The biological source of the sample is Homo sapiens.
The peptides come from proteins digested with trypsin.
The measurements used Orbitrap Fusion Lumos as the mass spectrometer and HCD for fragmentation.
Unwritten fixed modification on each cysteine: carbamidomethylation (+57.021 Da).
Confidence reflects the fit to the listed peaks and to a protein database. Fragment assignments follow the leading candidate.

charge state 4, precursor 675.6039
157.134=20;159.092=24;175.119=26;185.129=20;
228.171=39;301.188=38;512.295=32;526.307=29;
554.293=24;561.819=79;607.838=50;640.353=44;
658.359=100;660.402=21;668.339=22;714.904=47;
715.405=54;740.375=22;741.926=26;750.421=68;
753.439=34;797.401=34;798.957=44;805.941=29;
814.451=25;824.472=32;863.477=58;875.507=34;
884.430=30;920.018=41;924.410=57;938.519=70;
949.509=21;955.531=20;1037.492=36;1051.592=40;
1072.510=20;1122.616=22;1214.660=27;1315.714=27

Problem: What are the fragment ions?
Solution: 658.359 y11(2+); 938.519 y8; 750.421 y13(2+); 715.405 y12(2+) iso1; 607.838 y10(2+); 714.904 y12(2+); 640.353 y5; 1051.592 y9; 753.439 y6; 797.401 b7; 824.472 y7; 512.295 y4; 884.430 b8; 805.941 y14-17(2+); 526.307 y9(2+); 1214.660 y10; 1315.714 y11; 175.119 y1; 814.451 y14(2+); 159.092 imm. W; 554.293 b5; 740.375 b6; 1072.510 b10; 185.129 AL internal; 157.134 AL-28 internal

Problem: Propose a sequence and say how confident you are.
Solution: KPDVNWGSSTQALTYLNALQHSIR
Confidence: 99%